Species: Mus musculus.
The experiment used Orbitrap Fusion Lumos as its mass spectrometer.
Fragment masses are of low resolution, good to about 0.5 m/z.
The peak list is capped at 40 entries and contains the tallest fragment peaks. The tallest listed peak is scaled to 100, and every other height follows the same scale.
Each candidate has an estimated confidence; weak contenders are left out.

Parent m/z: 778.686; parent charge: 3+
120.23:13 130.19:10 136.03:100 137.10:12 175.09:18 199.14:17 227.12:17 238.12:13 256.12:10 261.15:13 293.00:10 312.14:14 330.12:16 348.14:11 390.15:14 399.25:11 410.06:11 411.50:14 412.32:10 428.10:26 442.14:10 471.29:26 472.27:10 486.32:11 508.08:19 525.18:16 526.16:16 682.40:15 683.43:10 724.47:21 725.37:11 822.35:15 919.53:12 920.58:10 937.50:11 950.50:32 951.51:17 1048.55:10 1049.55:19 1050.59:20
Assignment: no peptide assigned
Measured neutral mass: 2333.036 Da